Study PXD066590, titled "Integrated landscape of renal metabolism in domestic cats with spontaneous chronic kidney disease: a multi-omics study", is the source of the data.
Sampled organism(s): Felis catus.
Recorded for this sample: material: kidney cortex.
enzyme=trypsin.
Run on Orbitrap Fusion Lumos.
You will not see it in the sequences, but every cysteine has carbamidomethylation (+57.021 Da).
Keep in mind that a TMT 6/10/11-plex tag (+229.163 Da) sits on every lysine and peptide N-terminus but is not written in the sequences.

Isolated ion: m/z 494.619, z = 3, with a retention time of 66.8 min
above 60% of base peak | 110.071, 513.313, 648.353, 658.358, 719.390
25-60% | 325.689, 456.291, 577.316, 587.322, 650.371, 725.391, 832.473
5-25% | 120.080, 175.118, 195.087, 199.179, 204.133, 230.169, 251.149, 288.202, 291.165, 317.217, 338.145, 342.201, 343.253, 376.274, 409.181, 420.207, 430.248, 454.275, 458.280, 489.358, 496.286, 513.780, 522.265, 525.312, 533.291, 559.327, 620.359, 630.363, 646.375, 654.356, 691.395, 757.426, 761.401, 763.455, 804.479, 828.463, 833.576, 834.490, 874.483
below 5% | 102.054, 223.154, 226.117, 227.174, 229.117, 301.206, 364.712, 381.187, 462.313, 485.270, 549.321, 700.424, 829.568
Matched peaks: 175.12 (y1); 288.20 (y2); 456.29 (y4); 513.31 (y5); 650.37 (y6); 325.69 (y6 2+); 763.46 (y7); 834.49 (y8); 301.21 (b1); 430.25 (b2); 577.32 (b3); 648.35 (b4); 719.39 (b5); 832.47 (b6); 485.27 (b7 2+); 513.78 (b8 2+); 496.29 (y5-NH3); 549.32 (a3); 620.36 (a4); 691.40 (a5); 804.48 (a6); 195.09 (HG internal); 223.15 (LH-CO internal); 226.12 (GPA internal); 251.15 (LH internal); 102.05 (E immonium); 110.07 (H immonium); 120.08 (F immonium); 230.17 (tag ion)
Leading candidate: AEFAALHGPALR
Conf.: very strong
Share of listed intensity explained: 63%
Backbone bonds with an ion: 10 of 11
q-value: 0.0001
Protein match: Tubulin--tyrosine ligase-like protein 12 SET-like domain-containing protein (TTLL12, A0ABI7ZRJ5)
Observed mass: 1480.835 Da
Order not shown by the fragments: P9-A10